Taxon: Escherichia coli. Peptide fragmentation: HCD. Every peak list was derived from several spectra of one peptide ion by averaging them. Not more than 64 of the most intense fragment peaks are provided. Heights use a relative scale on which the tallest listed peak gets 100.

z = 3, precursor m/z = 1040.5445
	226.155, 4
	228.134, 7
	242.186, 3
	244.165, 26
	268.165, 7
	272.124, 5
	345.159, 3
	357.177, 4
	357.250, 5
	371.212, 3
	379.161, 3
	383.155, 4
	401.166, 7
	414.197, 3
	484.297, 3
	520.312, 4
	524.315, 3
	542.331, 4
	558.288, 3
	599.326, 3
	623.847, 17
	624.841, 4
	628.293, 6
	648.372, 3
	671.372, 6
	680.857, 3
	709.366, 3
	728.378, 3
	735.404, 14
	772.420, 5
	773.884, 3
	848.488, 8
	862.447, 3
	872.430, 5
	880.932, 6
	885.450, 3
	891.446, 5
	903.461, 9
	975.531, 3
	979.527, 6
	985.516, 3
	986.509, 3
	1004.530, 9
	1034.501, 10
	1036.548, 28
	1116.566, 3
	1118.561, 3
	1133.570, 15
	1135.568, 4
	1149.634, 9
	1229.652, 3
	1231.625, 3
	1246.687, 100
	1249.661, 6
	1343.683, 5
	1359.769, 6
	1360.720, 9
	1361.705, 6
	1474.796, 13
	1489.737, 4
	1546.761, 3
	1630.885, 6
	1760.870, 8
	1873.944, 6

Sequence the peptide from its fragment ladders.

The precursor, m/z 1040.5445 with charge state 3+, has neutral mass 3118.612 Da.

y series, C-terminal end first, starting from the mass of water plus a proton (19.018):
y2 244.165: +225.147 = a gap that fits K + P (order open)
y3 357.250: +113.085 = L/I
y4 520.312: +163.062 = Y
y5 648.372: +128.060 = Q
y6 735.404: +87.032 = S
y7 848.488: +113.084 = L/I
y8 979.527: +131.039 = M
y9 1036.548: +57.021 = G
y10 1149.634: +113.086 = L/I
y11 1246.687: +97.053 = P
y12 1359.769: +113.082 = L/I
y13 1474.796: +115.027 = D
y(n) 1630.885: +156.089 = a gap that fits R, or G + V (order open)
Remaining mass between the last y ion and MH+: 1488.73 = unidentified residues

b fragments, read from the N-terminus, starting with one proton (1.007):
b2 242.186: +241.179 = a gap that fits K + L/I (order open)
b(n) 542.331: +300.145 = unidentified residues
b(n) 671.372: +129.041 = E
b(n) 772.420: +101.048 = T
b(n) 903.461: +131.041 = M
b(n) 1034.501: +131.040 = M
b(n) 1133.570: +99.069 = V
b(n) 1489.737: +356.167 = unidentified residues
b(n) 1546.761: +57.024 = G
b(n) 1760.870: +214.109 = a gap that fits D + V (order open)
b(n) 1873.944: +113.074 = L/I

Given the precursor mass, the b ion at 1546.761 and the y ion at 1474.796 break bonds that are 99.07 apart: V

That gives [241.179 Da][300.145 Da]ETMMV[356.167 Da]GVDLPLGMLSQYL[225.147 Da]; these steps do not settle the rest. Mass does not tell L from I, so L stands for either.

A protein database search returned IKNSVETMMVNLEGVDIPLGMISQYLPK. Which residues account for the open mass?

Gap 241.179 -> IK (241.179)
Gap 300.145 -> NSV (300.143)
Gap 356.167 -> NLE (356.170)
Gap 225.147 -> PK (225.148)
Its calculated mass is 3118.612 Da, and the precursor gives 3118.612.

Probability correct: 0.99
Fragment ions: 226.16 -> y2-H2O; 228.13 -> int NL; 242.19 -> b2; 244.17 -> y2; 268.17 -> int PLG; 272.12 -> int GVD; 345.16 -> int MVN; 357.18 -> int NLE; 357.25 -> y3; 379.16 -> int SQY; 401.17 -> int EGVD; 414.20 -> int NLEG; 520.31 -> y4; 524.32 -> b5-H2O; 542.33 -> b5; 558.29 -> b10-H2O++; 599.33 -> int PLGMIS; 623.85 -> y11++; 648.37 -> y5; 671.37 -> b6; 680.86 -> b12++; 735.40 -> y6; 772.42 -> b7; 773.88 -> b14++; 848.49 -> y7; 880.93 -> b16++; 885.45 -> b8-H2O; 903.46 -> b8; 979.53 -> y8; 985.52 -> y18-NH3++; 1034.50 -> b9; 1036.55 -> y9; 1133.57 -> b10; 1149.63 -> y10; 1229.65 -> y11-NH3; 1246.69 -> y11; 1359.77 -> y12; 1474.80 -> y13; 1489.74 -> b13; 1546.76 -> b14; 1630.89 -> y15; 1760.87 -> b16; 1873.94 -> b17